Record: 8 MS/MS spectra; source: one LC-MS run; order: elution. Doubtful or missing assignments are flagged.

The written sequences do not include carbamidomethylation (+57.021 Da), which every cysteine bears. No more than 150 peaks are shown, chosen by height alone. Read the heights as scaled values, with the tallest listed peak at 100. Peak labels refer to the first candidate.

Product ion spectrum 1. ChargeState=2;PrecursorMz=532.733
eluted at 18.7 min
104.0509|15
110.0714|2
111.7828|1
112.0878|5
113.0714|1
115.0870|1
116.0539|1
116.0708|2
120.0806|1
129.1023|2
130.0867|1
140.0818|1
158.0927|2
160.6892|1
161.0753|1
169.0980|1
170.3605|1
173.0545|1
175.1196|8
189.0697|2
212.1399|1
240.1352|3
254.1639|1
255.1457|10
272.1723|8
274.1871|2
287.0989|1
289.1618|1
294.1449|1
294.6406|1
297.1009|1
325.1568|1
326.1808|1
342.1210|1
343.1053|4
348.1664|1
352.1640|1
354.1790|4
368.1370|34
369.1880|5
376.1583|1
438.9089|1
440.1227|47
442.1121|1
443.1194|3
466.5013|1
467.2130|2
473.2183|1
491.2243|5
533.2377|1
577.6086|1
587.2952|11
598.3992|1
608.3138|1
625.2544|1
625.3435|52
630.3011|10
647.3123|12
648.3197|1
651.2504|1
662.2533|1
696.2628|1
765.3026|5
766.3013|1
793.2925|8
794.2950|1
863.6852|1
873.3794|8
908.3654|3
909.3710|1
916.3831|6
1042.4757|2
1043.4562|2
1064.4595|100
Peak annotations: 175.1196 [y1 +R], 272.1723 [y2 +P], 625.3435 [y6], 467.2130 [y10++], 189.0697 [b2 +MG], 440.1227 [b5 +GGD[+21.9819]], 793.2925 [b9], 158.0927 [y1-NH3], 254.1639 [y2-H2O], 255.1457 [y2-NH3], 369.1880 [y3-NH3], 608.3138 [y6-NH3], 916.3831 [y10-NH3], 161.0753 [a2], 765.3026 [a9], 1064.4595 [precursor], 169.0980 [PA internal], 240.1352 [PAA internal], 354.1790 [PAAN internal], 104.0509 [imm(M)], 112.0878 [imm(R-NH3)], 766.3013 [a9 isotope], 794.2950 [b9 isotope]
Rank 1: MGGGDPAANPR plus a sodium ion in place of a proton (+21.982 Da), site not determined 90%
Precursor neutral mass: 1063.451 Da

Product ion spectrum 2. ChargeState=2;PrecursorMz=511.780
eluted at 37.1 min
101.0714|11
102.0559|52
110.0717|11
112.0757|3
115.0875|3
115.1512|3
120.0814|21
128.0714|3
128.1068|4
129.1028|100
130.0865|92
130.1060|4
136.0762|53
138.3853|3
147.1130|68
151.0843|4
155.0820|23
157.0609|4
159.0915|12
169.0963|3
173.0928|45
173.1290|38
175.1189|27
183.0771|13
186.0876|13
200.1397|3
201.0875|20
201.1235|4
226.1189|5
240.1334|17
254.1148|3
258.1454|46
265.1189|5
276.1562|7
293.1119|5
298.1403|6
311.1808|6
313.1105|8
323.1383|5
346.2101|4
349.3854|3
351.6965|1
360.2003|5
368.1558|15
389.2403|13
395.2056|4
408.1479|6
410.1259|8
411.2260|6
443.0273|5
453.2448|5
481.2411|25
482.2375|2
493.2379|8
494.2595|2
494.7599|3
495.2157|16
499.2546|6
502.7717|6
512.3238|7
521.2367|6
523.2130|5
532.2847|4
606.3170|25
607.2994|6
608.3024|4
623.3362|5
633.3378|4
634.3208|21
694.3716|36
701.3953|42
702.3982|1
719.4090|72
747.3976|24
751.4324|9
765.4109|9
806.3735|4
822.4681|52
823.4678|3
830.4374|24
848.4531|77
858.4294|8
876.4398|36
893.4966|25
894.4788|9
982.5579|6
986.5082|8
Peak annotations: no ion series assigned
Rank 1: unidentified
Precursor neutral mass: 1021.545 Da

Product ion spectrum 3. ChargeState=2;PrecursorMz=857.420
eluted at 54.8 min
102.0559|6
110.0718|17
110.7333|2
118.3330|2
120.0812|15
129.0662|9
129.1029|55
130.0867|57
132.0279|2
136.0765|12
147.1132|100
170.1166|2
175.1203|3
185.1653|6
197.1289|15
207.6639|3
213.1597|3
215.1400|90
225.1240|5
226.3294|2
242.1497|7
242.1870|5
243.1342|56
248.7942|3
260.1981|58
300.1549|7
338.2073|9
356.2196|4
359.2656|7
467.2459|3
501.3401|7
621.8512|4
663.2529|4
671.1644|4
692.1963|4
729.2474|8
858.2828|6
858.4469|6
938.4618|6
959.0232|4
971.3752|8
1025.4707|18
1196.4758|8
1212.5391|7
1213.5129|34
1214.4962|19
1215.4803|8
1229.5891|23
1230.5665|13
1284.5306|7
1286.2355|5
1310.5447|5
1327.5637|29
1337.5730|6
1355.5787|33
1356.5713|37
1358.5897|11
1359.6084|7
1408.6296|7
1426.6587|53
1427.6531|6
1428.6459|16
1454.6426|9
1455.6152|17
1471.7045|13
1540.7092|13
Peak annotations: 147.1132 [y1 +K], 260.1981 [y2 +I], 359.2656 [y3 +V], 501.3401 [y5 +AA], 938.4618 [y9], 1229.5891 [y12 +GFS], 1471.7045 [y14 +LE], 243.1342 [b2 +EI], 356.2196 [b3 +L], 1213.5129 [b11], 1284.5306 [b12 +A], 1355.5787 [b13 +A], 1454.6426 [b14 +V], 129.1029 [y1-H2O], 130.0867 [y1-NH3], 242.1870 [y2-H2O], 1212.5391 [y12-NH3], 225.1240 [b2-H2O], 338.2073 [b3-H2O], 467.2459 [b4-H2O], 1196.4758 [b11-NH3], 1337.5730 [b13-H2O], 102.0559 [a1], 215.1400 [a2], 185.1653 [VI-CO internal], 213.1597 [VI internal], 242.1497 [AAV internal], 300.1549 [LEG internal], 120.0812 [imm(F)], 1356.5713 [b13 isotope]
Rank 1: EILEGFSGNEDAAVIK and a sodium ion in place of a proton (+21.982 Da), position not fixed by the fragments 90%
Precursor neutral mass: 1712.825 Da

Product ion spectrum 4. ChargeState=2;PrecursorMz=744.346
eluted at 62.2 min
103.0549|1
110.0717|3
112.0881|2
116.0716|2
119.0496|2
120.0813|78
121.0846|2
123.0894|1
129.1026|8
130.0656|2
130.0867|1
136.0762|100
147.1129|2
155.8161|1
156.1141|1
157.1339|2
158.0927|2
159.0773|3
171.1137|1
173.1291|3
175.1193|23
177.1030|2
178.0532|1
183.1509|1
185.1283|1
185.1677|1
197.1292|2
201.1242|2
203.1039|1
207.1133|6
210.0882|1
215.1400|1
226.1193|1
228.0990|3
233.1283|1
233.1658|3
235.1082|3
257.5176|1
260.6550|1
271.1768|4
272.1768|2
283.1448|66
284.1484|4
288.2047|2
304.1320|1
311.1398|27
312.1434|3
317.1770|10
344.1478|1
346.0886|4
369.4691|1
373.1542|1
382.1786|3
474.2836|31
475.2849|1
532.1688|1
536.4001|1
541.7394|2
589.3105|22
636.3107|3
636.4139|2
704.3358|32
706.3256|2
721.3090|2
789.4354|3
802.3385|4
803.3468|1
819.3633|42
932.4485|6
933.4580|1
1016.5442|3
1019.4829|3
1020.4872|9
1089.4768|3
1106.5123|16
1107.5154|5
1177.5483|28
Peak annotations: 175.1193 [y1 +R], 288.2047 [y2 +L], 474.2836 [y3 +W], 589.3105 [y4 +D], 704.3358 [y5 +D], 819.3633 [y6 +N[+0.9840]], 932.4485 [y7 +I], 1019.4829 [y8 +S], 1106.5123 [y9 +S], 1177.5483 [y10 +A], 311.1398 [b2 +FY], 382.1786 [b3 +A], 158.0927 [y1-NH3], 271.1768 [y2-NH3], 802.3385 [y6-NH3], 1089.4768 [y9-NH3], 283.1448 [a2], 159.0773 [AS internal], 173.1291 [SI-CO internal], 201.1242 [SI internal], 207.1133 [YA-CO internal], 235.1082 [YA internal], 344.1478 [IN[+0.9840]D internal], 346.0886 [N[+0.9840]DD internal], 532.1688 [N[+0.9840]DDW internal], 112.0881 [imm(R-NH3)], 120.0813 [imm(F)], 136.0762 [imm(Y)], 121.0846 [imm(F) isotope], 284.1484 [a2 isotope], 312.1434 [b2 isotope], 475.2849 [y3 isotope], 803.3468 [y6-NH3 isotope], 933.4580 [y7 isotope], 1107.5154 [y9 isotope]
Rank 1: FYASSIN[+0.9840]DDWLR 99%
Modified residues: deamidation on N7
Monoisotopic mass: 1486.6729 Da
Precursor neutral mass: 1486.677 Da
Residues whose order the peaks leave open: F1-Y2

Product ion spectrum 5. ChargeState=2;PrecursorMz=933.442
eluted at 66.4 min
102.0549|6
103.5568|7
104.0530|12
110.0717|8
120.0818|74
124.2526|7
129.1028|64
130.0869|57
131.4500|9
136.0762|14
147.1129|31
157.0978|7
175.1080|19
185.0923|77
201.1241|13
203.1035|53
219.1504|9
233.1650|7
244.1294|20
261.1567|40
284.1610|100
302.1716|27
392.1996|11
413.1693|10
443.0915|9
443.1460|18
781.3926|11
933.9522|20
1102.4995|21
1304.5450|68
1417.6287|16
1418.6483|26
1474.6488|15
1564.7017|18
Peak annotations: 147.1129 [y1 +K], 261.1567 [y2 +N], 392.1996 [y3 +M], 1102.4995 [y9], 1304.5450 [y11 +SD], 1417.6287 [y12 +L], 1564.7017 [y13 +F], 203.1035 [b2 +TT], 302.1716 [b3 +V], 129.1028 [y1-H2O], 130.0869 [y1-NH3], 244.1294 [y2-NH3], 185.0923 [b2-H2O], 284.1610 [b3-H2O], 175.1080 [a2], 201.1241 [TV internal], 104.0530 [imm(M)], 120.0818 [imm(F)]
Rank 1: TTVFLSDINNFAEMNK and a sodium ion in place of a proton (+21.982 Da), position not fixed by the fragments 90%
Precursor neutral mass: 1864.869 Da

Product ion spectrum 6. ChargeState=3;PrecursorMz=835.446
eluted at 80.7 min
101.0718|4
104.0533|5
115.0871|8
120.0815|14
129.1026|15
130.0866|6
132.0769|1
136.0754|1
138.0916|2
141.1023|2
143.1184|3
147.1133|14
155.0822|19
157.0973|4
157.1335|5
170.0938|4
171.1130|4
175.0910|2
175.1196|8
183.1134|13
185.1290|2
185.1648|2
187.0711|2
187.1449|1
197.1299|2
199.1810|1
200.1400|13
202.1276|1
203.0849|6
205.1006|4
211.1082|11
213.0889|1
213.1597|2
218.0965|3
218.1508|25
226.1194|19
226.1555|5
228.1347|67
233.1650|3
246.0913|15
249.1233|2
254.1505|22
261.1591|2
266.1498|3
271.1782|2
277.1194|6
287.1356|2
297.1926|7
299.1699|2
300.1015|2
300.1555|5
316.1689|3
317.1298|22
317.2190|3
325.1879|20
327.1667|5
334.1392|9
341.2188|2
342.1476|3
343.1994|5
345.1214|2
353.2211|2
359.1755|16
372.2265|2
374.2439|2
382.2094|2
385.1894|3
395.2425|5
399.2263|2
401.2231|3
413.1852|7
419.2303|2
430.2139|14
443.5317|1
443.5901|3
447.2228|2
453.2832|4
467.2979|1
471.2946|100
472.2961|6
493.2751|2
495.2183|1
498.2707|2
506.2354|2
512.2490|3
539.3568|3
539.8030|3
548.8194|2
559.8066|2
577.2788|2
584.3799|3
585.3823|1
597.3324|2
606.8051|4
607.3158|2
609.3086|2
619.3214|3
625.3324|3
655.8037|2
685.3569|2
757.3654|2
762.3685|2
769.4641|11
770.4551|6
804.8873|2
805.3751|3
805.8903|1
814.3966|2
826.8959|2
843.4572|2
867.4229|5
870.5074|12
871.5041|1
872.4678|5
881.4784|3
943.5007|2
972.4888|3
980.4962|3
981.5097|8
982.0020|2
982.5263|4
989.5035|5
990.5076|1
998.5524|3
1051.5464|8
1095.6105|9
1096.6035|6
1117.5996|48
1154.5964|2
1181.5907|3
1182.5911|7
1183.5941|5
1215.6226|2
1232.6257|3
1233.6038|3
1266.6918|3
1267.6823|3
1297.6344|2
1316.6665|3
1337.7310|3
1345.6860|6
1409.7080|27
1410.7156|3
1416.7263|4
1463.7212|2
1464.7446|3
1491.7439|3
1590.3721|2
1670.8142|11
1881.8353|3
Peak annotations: 147.1133 [y1 +K], 218.1508 [y2 +A], 317.2190 [y3 +V], 374.2439 [y4 +G], 471.2946 [y5 +P], 584.3799 [y6 +I], 769.4641 [y9 +GGA], 870.5074 [y10 +T], 998.5524 [y11 +Q], 1095.6105 [y12 +P], 1232.6257 [y13 +D[+21.9819]], 1345.6860 [y14 +I], 1416.7263 [y15 +A], 843.4572 [y18++ +GLV], 981.5097 [y20++ +FE], 228.1347 [b2 +IN], 359.1755 [b3 +M], 430.2139 [b4 +A], 989.5035 [b9], 1409.7080 [b13], 129.1026 [y1-H2O], 130.0866 [y1-NH3], 539.8030 [y12-NH3++], 1215.6226 [y13-NH3], 211.1082 [b2-NH3], 342.1476 [b3-NH3], 413.1852 [b4-NH3], 972.4888 [b9-NH3], 200.1400 [a2], 143.1184 [GL-CO internal], 155.0822 [PG internal], 157.0973 [GV internal], 157.1335 [AL-CO internal], 171.1130 [GL internal], 175.0910 [MA-CO internal], 185.1290 [AL internal], 185.1648 [LV-CO internal], 187.0711 [EG internal], 203.0849 [MA internal], 213.1597 [LV internal], 218.0965 [NM-CO internal], 226.1194 [PQ internal], 233.1650 [LF-CO internal], 246.0913 [NM internal], 249.1233 [FE-CO internal], 254.1505 [PGV internal], 261.1591 [LF internal], 277.1194 [FE internal], 287.1356 [QTG internal], 299.1699 [GGAI internal], 300.1555 [EGL internal], 316.1689 [MAL internal], 317.1298 [NMA internal], 325.1879 [PGVA internal], 327.1667 [PQT internal], 334.1392 [FEG internal], 341.2188 [GLVA internal], 399.2263 [EGLV internal], 447.2228 [LFEG internal], 512.2490 [PQTGGA internal], 101.0718 [imm(Q)], 104.0533 [imm(M)], 120.0815 [imm(F)], 472.2961 [y5 isotope], 585.3823 [y6 isotope], 871.5041 [y10 isotope], 990.5076 [b9 isotope], 1410.7156 [b13 isotope]
Rank 1: INMALFEGLVAIDPQTGGAIPGVAK plus a sodium ion in place of a proton (+21.982 Da), site not determined 90%
Precursor neutral mass: 2503.316 Da

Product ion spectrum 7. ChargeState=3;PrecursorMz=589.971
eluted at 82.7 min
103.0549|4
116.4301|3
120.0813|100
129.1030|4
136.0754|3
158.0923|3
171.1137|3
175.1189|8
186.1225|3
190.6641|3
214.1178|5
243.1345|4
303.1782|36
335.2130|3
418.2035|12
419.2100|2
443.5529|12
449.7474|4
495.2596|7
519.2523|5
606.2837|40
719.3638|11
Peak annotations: 175.1189 [y1 +R], 303.1782 [y3 +GA], 418.2035 [y4 +N[+0.9840]], 519.2523 [y5 +T], 606.2837 [y6 +S], 719.3638 [y7 +I], 158.0923 [y1-NH3], 495.2596 [b5-H2O], 171.1137 [GL internal], 186.1225 [NV-CO internal], 214.1178 [NV internal], 243.1345 [IE internal], 120.0813 [imm(F)], 419.2100 [y4 isotope]
Rank 1: EGLNVIEFFISTN[+0.9840]GAR 90%
Modified residues: deamidation on N13
Monoisotopic mass: 1766.8839 Da
Precursor neutral mass: 1766.891 Da
Residues whose order the peaks leave open: E1-F9, G14-A15

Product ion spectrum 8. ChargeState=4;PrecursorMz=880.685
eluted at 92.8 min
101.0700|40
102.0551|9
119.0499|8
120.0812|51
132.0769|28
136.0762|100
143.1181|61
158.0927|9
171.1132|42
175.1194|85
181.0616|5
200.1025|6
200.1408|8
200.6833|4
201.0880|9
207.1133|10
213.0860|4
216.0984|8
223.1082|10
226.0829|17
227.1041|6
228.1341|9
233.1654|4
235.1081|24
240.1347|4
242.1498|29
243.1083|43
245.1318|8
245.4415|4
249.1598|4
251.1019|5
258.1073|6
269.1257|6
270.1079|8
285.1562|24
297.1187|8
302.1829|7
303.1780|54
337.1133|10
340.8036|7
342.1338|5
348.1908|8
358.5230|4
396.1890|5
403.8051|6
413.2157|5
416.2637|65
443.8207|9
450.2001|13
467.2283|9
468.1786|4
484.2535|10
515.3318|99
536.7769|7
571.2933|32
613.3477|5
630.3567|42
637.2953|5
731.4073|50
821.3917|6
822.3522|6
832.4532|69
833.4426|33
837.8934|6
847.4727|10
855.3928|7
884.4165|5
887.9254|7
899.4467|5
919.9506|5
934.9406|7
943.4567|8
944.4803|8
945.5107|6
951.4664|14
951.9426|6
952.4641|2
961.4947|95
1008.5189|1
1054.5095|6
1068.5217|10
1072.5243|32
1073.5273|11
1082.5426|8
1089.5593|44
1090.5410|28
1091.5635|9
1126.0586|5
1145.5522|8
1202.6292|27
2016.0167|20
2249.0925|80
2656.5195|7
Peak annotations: 175.1194 [y1 +R], 303.1780 [y2 +Q], 515.3318 [y4 +IV], 630.3567 [y5 +D], 731.4073 [y6 +T], 832.4532 [y7 +T], 961.4947 [y8 +E], 1089.5593 [y9 +Q], 1202.6292 [y10 +L], 1082.5426 [y18++], 1126.0586 [y19++ +S], 171.1132 [b2 +GL], 285.1562 [b3 +N], 413.2157 [b4 +Q], 484.2535 [b5 +A], 158.0927 [y1-NH3], 944.4803 [y8-NH3], 1072.5243 [y9-NH3], 943.4567 [y16-H2O++], 396.1890 [b4-NH3], 467.2283 [b5-NH3], 143.1181 [a2], 200.1025 [QA internal], 200.1408 [LN-CO internal], 207.1133 [SF-CO internal], 216.0984 [TN internal], 228.1341 [LN internal], 235.1081 [SF internal], 242.1498 [IQ internal], 243.1083 [NQ internal], 258.1073 [QE internal], 348.1908 [ISF internal], 101.0700 [imm(Q)], 102.0551 [imm(E)], 120.0812 [imm(F)], 136.0762 [imm(Y)], 1073.5273 [y9-NH3 isotope]
Rank 1: GLNQASTNAQNGISFIQTTEGYLQETTDIVQR and a sodium ion in place of a proton (+21.982 Da), position not fixed by the fragments 90%
Precursor neutral mass: 3518.711 Da

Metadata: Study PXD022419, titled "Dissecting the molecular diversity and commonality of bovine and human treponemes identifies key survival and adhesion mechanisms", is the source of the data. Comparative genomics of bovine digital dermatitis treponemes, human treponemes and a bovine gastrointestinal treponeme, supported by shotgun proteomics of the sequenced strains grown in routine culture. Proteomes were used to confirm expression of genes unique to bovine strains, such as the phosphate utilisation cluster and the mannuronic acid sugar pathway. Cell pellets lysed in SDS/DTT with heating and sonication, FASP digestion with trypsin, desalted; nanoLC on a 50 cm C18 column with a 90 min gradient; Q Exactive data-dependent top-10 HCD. Experimental condition: material: cell pellet. For digestion, trypsin was used. Instrument = Q Exactive.